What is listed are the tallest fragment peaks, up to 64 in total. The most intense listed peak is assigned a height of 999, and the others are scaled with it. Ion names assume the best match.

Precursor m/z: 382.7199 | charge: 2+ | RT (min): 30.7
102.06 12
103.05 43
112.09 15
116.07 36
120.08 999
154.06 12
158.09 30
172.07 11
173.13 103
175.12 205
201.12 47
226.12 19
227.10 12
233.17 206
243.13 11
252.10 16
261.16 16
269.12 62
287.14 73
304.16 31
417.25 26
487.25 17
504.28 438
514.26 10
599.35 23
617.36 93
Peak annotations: 261.16 (y2) | 417.25 (y4) | 617.36 (y6) | 504.28 (b5) | 599.35 (y6-H2O) | 172.07 (internal-GN) | 173.13 (internal-SL-CO) | 201.12 (internal-SL) | 120.08 (immonium F)
What it could be:
1) FSLVGNK, low
2) FLSVGNK, very low
These differ by one swap of neighbours.
Observed mass: 763.425 Da

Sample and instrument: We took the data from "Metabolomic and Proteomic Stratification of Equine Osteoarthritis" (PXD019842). Biological source: Equus caballus. Recorded for this sample: material: synovial fluid; extract: native (no depletion). Proteins were cut into peptides with trypsin. Spectra were acquired on Q Exactive.